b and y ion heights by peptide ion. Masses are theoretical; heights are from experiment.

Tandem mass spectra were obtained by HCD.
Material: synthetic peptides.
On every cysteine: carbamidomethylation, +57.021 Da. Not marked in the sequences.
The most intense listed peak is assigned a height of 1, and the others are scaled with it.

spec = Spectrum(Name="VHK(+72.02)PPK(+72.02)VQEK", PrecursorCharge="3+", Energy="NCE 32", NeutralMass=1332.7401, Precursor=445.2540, peak_mz=[147.113, 219.129, 237.135, 267.655, 276.155, 316.182, 400.729, 404.214, 416.240, 437.251, 449.256, 503.282, 534.303, 549.314, 594.325, 617.843, 631.356, 703.398, 800.451, 831.472, 897.504, 930.541], int=[0.20, 0.02, 0.20, 0.06, 0.21, 0.03, 0.04, 0.17, 0.04, 1.00, 0.09, 0.65, 0.02, 0.01, 0.01, 0.01, 0.03, 0.18, 0.13, 0.02, 0.01, 0.02], assignment=["y(1)", "b(3)(2+)", "b(2)", "b(4)(2+)", "y(2)", "b(5)(2+)", "y(6)(2+)", "y(3)", "b(6)(2+)", "b(3)", "y(7)(2+)", "y(4)", "b(4)", "y(8)(2+)", "b(9)(2+)", "y(9)(2+)", "b(5)", "y(5)", "y(6)", "b(6)", "y(7)", "b(7)"])

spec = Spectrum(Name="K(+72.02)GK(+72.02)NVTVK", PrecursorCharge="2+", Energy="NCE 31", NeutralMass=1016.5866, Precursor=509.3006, peak_mz=[147.113, 246.181, 258.145, 347.229, 380.732, 386.714, 446.297, 458.261, 560.340, 572.304, 671.372, 760.456, 772.420, 817.478, 871.488], int=[0.59, 0.21, 0.11, 0.28, 0.01, 0.06, 0.06, 0.16, 0.16, 0.18, 0.13, 0.14, 0.08, 1.00, 0.01], assignment=["y(1)", "y(2)", "b(2)", "y(3)", "y(6)(2+)", "b(6)(2+)", "y(4)", "b(3)", "y(5)", "b(4)", "b(5)", "y(6)", "b(6)", "y(7)", "b(7)"])

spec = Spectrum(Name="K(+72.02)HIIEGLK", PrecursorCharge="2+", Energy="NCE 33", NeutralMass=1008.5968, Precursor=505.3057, peak_mz=[147.113, 260.197, 317.218, 338.182, 405.248, 446.261, 451.266, 559.345, 564.350, 672.429, 693.393, 750.414, 809.488, 863.499], int=[0.46, 0.07, 0.29, 1.00, 0.43, 0.17, 0.34, 0.36, 0.10, 0.61, 0.12, 0.29, 0.26, 0.12], assignment=["y(1)", "y(2)", "y(3)", "b(2)", "y(7)(2+)", "y(4)", "b(3)", "y(5)", "b(4)", "y(6)", "b(5)", "b(6)", "y(7)", "b(7)"])

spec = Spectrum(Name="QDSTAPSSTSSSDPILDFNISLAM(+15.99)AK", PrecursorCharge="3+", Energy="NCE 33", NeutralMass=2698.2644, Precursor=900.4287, peak_mz=[147.113, 218.150, 244.093, 365.185, 436.222, 503.210, 549.307, 600.262, 636.339, 749.423, 863.466, 1125.561, 1238.645], int=[1.00, 0.33, 0.47, 0.39, 0.35, 0.22, 0.28, 0.30, 0.72, 0.22, 0.27, 0.67, 0.44], assignment=["y(1)", "y(2)", "b(2)", "y(3)", "y(4)", "b(5)", "y(5)", "b(6)", "y(6)", "y(7)", "y(8)", "y(10)", "y(11)"])

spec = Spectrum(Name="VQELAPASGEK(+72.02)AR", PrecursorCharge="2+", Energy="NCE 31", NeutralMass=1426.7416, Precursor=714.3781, peak_mz=[175.119, 228.134, 246.156, 357.177, 444.233, 446.272, 470.261, 479.751, 541.298, 575.315, 632.336, 664.844, 719.368, 790.405, 796.420, 887.458, 958.495, 982.484, 1071.579, 1182.600, 1200.622], int=[0.07, 0.34, 0.01, 0.29, 0.05, 0.03, 0.06, 0.01, 0.05, 0.01, 0.03, 0.01, 0.05, 0.05, 0.01, 1.00, 0.27, 0.01, 0.13, 0.01, 0.20], assignment=["y(1)", "b(2)", "y(2)", "b(3)", "y(8)(2+)", "y(3)", "b(4)", "y(9)(2+)", "b(5)", "y(4)", "y(5)", "y(12)(2+)", "y(6)", "y(7)", "b(8)", "y(8)", "y(9)", "b(10)", "y(10)", "b(11)", "y(11)"])